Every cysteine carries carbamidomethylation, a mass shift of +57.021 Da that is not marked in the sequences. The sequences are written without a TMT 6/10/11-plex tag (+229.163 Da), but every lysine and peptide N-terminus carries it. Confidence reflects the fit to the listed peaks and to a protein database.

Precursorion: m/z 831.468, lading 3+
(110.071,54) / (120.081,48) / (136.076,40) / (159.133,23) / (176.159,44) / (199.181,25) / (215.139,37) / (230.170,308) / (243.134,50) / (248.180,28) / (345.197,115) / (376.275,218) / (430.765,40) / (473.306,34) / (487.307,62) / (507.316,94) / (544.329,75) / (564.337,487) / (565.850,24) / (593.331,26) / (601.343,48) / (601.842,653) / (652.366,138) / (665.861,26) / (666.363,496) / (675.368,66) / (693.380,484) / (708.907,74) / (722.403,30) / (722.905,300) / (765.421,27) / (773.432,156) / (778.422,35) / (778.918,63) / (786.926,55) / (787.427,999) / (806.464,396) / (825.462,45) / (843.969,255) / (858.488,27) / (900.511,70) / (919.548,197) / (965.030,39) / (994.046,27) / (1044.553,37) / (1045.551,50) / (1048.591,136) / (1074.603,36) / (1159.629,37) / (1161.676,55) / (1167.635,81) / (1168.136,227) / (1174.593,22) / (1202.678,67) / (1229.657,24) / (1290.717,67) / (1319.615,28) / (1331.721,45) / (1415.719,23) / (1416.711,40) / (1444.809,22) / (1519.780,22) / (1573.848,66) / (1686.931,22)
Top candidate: DGKTLNDELEIIEGMK (prob. 99%)
Mods: only the fixed ones | Formula: C100[13C]12H189N22[15N]3O35S | Calculated mass: 2491.3812 Da | Share of listed intensity explained: 80% | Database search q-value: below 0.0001 | Source protein: 60 kDa heat shock protein, mitochondrial (Hspd1, P63038) | Protein positions: 203-218
Peak identities:
b10^2 787.427
b7^2 601.842
b8^2 666.363
y3 564.337
y4 693.380
y5 806.464
intact tag 230.170
b9^2 722.905
b11^2 843.969
y1 376.275
y6 919.548
y7 1048.591
b1 345.197
y2 507.316
b6^2 544.329
b12^2 900.511
b7 1202.678
y9 1290.717
b10 1573.848
y4-H2O 675.368
b10-NH3^2 778.918
b5^2 487.307
y8 1161.676
internal-EL 243.134
parent-H2O^3 825.462
b8 1331.721
b4^2 430.765
b13^2 965.030
internal-TL 215.139
y15^2 1074.603
b10-H2O^2 778.422
b7-NH3^2 593.331
b11 1686.931
y11 1519.780
b9 1444.809

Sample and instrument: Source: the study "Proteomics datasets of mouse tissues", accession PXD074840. Sample source (organism): Mus musculus. Sample details: strain: C57BL/6N; sex: male and female mixed in TMT set. The proteins underwent trypsin digestion. The spectra come from Orbitrap Exploris 240, and fragmentation was by HCD.